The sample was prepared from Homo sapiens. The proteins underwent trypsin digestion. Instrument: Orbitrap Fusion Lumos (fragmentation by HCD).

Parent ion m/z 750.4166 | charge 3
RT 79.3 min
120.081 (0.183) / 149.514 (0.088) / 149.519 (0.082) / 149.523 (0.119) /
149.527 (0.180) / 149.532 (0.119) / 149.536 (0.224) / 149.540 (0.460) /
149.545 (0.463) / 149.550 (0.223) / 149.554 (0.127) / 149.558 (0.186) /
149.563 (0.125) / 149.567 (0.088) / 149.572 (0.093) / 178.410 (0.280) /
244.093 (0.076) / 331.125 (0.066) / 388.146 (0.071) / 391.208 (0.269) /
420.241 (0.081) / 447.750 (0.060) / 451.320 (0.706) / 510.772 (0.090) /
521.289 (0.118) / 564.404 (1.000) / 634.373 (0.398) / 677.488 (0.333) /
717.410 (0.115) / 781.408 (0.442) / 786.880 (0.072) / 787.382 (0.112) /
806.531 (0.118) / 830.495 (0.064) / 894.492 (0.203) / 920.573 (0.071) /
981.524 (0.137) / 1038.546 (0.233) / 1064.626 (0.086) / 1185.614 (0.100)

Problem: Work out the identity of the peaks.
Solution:
451.320	y1
564.404	y2
677.488	y3
806.531	y4
920.573	y5
1064.626	y7
420.241	b1
521.289	b2
634.373	b3
781.408	b4
894.492	b5
981.524	b6
1038.546	b7
1185.614	b8
717.410	b4-CH4SO
830.495	b5-CH4SO
244.093	int NE
331.125	int SNE
388.146	int GSNE
120.081	F immonium

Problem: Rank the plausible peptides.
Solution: [TMTpro]-DTLM[Oxidation]LSGFGSNEILK[TMTpro]
Reliability: 0.99